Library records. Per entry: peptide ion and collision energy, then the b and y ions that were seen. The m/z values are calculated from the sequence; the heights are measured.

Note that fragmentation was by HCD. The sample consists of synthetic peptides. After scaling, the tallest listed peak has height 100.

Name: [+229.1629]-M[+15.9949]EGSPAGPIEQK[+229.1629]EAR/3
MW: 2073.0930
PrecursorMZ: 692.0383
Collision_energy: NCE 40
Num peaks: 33
175.119 64 y1
246.156 100 y2
366.732 4 y4++
375.199 9 y3
377.206 9 b1
430.761 32 y5++
495.283 8 y6++
506.248 5 b2
551.825 1 y7++
563.270 6 b3
600.351 32 y8++
628.862 40 y9++
650.302 31 b4
664.380 12 y10++
712.907 91 y11++
732.457 9 y4
756.423 19 y12++
784.933 41 y13++
849.455 31 y14++
850.458 11 b12++
860.515 20 y5
875.413 19 b7
914.979 1 b13++
950.498 1 b14++
989.558 26 y6
1102.642 15 y7
1199.695 28 y8
1256.716 33 y9
1327.753 16 y10
1424.806 32 y11
1511.838 2 y12
1568.859 4 y13
1697.902 14 y14

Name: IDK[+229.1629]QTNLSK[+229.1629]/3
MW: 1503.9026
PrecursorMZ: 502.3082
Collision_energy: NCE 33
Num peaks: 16
229.118 8 b2
293.692 7 b3++
357.721 4 b4++
376.276 34 y1
408.245 4 b5++
463.308 100 y2
465.266 5 b6++
521.808 3 b7++
576.392 40 y3
586.376 20 b3
638.903 6 y7++
690.435 40 y4
696.417 8 y8++
714.435 9 b4
791.482 15 y5
815.482 4 b5

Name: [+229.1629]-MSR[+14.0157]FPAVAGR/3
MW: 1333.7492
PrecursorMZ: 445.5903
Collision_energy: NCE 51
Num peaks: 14
175.119 100 y1
232.140 23 y2
285.672 3 y6++
303.178 45 y3
309.683 30 b3++
361.211 72 b1
383.218 7 b4++
402.246 38 y4
431.744 5 b5++
448.243 37 b2
467.263 3 b6++
473.283 53 y5
570.336 55 y6
717.404 11 y7

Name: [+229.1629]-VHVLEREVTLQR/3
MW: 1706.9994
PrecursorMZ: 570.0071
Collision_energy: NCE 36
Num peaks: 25
175.119 100 y1
233.652 8 b2++
283.187 14 b3++
303.178 4 y2
329.239 18 b1
339.729 4 b4++
404.250 2 b5++
416.262 6 y3
451.264 18 y7++
466.298 42 b2
482.301 8 b6++
517.309 22 y4
546.822 10 b7++
565.366 22 b3
572.328 6 y9++
596.356 10 b8++
616.378 18 y5
621.862 6 y10++
646.880 28 b9++
678.450 10 b4
690.391 38 y11++
703.422 22 b10++
745.420 30 y6
767.451 36 b11++
807.493 10 b5

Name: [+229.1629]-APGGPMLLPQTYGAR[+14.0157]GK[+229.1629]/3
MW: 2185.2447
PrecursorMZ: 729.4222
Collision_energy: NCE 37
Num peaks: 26
301.207 100 b1
302.211 9 y3++
376.276 10 y1
398.260 2 b2
433.297 14 y2
447.772 3 y6++
455.282 4 b3
512.303 26 b4
610.851 62 y9++
667.393 26 y10++
723.935 9 y11++
731.473 4 y5
740.396 34 b6
837.982 9 y13++
853.480 26 b7
866.492 8 y14++
877.485 3 b15++
894.536 6 y6
895.003 7 y15++
943.530 60 y16++
966.564 21 b8
995.584 5 y7
1123.642 5 y8
1220.695 67 y9
1333.779 8 y10
1446.863 4 y11

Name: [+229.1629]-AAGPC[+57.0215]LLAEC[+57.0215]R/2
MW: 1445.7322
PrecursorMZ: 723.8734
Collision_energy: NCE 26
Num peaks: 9
175.119 60 y1
301.207 76 b1
335.150 100 y2
372.244 51 b2
429.266 36 b3
464.192 9 y3
535.229 15 y4
648.313 9 y5
686.349 27 b5

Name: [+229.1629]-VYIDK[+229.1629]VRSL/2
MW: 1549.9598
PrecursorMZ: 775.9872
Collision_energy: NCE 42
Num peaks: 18
219.134 2 y2
329.239 100 b1
375.235 15 y3
416.284 20 y5++
473.798 3 y6++
474.303 13 y4
492.302 52 b2
539.339 8 b5++
588.873 5 b6++
605.386 16 b3
666.924 6 b7++
710.440 2 b8++
720.413 55 b4
831.561 68 y5
946.588 12 y6
1059.672 8 y7
1176.739 5 b6
1222.736 31 y8

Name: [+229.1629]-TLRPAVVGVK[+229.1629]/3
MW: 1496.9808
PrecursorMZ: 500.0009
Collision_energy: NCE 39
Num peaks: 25
300.705 24 b3++
331.218 14 b1
349.232 2 b4++
376.276 49 y1
384.750 11 b5++
434.284 12 b6++
444.302 15 b2
449.800 2 y7++
475.344 17 y2
483.819 8 b7++
512.329 17 b8++
527.850 2 y8++
532.366 100 y3
561.863 11 b9++
584.392 19 y9++
600.403 7 b3
631.434 55 y4
730.502 10 y5
768.493 2 b5
801.540 4 y6
867.561 5 b6
898.592 19 y7
966.630 3 b7
1023.651 6 b8
1122.720 4 b9

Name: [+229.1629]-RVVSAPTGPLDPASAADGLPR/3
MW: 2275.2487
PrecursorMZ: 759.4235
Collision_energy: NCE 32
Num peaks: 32
175.119 15 y1
272.172 15 y2
336.224 5 b4++
371.742 12 b5++
385.256 3 y3
386.271 6 b1
420.269 11 b6++
442.277 100 y4
470.793 11 b7++
477.754 2 y10++
499.303 36 b8++
547.830 17 b9++
557.304 24 y5
584.408 2 b3
604.372 11 b10++
628.341 17 y6
661.885 73 b11++
671.440 6 b4
699.378 13 y7
710.411 2 b12++
742.477 23 b5
745.930 3 b13++
786.410 30 y8
789.446 3 b14++
857.448 20 y9
917.997 3 b17++
940.578 8 b7
954.500 100 y10
997.599 37 b8
1069.527 13 y11
1182.611 5 y12
1322.763 22 b11

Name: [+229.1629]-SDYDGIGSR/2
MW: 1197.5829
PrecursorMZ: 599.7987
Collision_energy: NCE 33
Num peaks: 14
175.119 17 y1
262.151 2 y2
317.202 5 b1
319.172 4 y3
432.229 32 b2
489.278 100 y5
595.292 6 b3
604.305 3 y6
710.319 77 b4
767.368 51 y7
880.425 17 b6
882.395 6 y8
937.446 10 b7
1024.479 8 b8

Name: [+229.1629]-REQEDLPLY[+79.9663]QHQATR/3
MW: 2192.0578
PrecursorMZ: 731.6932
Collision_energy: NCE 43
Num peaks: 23
175.119 23 y1
258.161 4 b2++
276.167 4 y2
306.664 4 y5++
322.190 3 b3++
347.204 10 y3
386.271 3 b1
386.711 8 b4++
444.225 100 b5++
475.262 13 y4
500.767 10 b6++
515.314 4 b2
548.750 2 y8++
549.293 11 b7++
597.277 5 y9++
605.835 9 b8++
612.321 16 y5
740.380 11 y6
887.442 37 b5
983.409 7 y7
1000.526 7 b6
1193.546 8 y9
1306.630 3 y10

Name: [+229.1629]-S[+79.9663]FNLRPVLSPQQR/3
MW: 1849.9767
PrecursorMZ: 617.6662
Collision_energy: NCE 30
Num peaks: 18
175.119 35 y1
264.648 2 y4++
303.178 3 y2
397.169 18 b1
462.767 9 y8++
464.236 100 b5++
528.289 12 y4
540.817 14 y9++
615.321 18 y5
654.381 13 y11++
658.280 16 b3
662.355 14 b9++
727.915 16 y12++
728.405 39 y6
771.364 6 b4
774.910 6 b11++
838.940 5 b12++
924.526 56 y8